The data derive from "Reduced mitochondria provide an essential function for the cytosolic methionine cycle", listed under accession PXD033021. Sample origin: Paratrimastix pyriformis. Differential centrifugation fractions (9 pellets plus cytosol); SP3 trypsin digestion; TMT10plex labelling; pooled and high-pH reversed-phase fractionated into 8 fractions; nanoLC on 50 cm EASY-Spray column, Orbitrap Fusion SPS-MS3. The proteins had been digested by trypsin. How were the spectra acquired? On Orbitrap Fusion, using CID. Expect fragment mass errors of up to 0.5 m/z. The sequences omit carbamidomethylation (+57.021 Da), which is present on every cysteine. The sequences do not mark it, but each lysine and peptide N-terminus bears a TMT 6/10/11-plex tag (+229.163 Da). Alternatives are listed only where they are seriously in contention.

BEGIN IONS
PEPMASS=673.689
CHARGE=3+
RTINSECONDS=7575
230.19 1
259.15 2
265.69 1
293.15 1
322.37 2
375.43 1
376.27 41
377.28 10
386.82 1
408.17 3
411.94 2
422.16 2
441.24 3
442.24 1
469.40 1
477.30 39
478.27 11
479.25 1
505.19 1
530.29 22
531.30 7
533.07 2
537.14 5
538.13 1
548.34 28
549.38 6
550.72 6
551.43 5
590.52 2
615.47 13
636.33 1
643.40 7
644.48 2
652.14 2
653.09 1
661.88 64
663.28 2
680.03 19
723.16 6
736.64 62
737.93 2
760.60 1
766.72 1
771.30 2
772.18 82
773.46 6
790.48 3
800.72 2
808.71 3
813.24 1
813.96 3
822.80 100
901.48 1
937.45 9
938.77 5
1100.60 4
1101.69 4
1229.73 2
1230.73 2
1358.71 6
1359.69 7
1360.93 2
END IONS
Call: MGSFAVDYEEIATK
Match probability: 99%
Not ruled out: nothing close
Chemical formula: C85[13C]8H145N17[15N]2O28S | Explained intensity: 76% | Backbone bonds with an ion: 8 of 13 | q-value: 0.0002 | Source protein: Emp24/gp25L/p24 family protein (PAPYR_7325, A0ABQ8UFQ6) | Location: 114-127 | Protein's organism: Paratrimastix pyriformis | Stretches of unproven order: M1-F4, A5-D7
Peak annotations:
376.27 → y1
477.30 → y2
548.34 → y3
790.48 → y5
652.14 → b4
937.45 → b7
1100.60 → b8
550.72 → b8 2+
1229.73 → b9
615.47 → b9 2+
1358.71 → b10
680.03 → b10 2+
736.64 → b11 2+
772.18 → b12 2+
822.80 → b13 2+
530.29 → y3-H2O
643.40 → y4-H2O
773.46 → y5-NH3
377.28 → y1 isotope
478.27 → y2 isotope
549.38 → y3 isotope
1101.69 → b8 isotope
1230.73 → b9 isotope